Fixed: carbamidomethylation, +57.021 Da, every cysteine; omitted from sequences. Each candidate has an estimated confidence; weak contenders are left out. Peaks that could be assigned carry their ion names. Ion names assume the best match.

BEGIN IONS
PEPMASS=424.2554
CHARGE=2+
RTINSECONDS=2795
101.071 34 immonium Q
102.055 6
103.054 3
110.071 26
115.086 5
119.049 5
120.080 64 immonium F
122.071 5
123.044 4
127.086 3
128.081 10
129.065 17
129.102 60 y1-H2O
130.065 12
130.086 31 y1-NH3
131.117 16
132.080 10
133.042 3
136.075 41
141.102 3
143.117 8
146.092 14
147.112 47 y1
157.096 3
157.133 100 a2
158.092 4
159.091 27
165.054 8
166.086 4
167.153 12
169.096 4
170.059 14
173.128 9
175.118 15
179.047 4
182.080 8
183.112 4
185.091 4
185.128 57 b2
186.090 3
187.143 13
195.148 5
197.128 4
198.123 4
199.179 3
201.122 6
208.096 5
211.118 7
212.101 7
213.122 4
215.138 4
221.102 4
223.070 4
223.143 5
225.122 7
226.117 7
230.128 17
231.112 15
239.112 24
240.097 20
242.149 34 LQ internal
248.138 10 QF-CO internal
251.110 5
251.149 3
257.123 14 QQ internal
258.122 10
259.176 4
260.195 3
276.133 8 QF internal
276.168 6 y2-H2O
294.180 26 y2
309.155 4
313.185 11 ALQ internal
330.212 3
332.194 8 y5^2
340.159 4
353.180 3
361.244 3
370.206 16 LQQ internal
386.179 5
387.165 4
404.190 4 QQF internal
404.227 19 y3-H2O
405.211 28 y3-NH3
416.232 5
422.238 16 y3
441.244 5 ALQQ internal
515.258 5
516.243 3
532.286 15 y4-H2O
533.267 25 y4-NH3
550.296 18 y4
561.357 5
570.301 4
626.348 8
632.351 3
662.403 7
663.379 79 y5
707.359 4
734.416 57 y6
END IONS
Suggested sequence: LALQQFK
Certainty: 0.99
Also possible: n/a
Monoisotopic mass: 846.4963 Da; Precursor error: -0.1 ppm; Share of listed intensity explained: 58%; Protein: CD36 family protein (Bma-scav-3, A0A4E9F492); Precursor neutral mass: 846.496 Da

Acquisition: The sample was obtained from Brugia malayi. The study maps N-linked glycosylation sites across the proteome of the filarial parasite Brugia malayi at three host stages: adult female worms, adult male worms and microfilariae. Tryptic peptides were deglycosylated with PNGase F in 18O water, either without enrichment (total) or after Fbs1-GYR enrichment of N-glycopeptides. Each stage sample was a pooled lysate analysed in technical triplicate. Sample conditions: material: microfilariae; time: microfilariae; treatment: PNGase F deglycosylation in 18O water; extract: total tryptic peptides (no enrichment). Enzyme: trypsin. Recorded with HCD fragmentation (instrument: Q Exactive).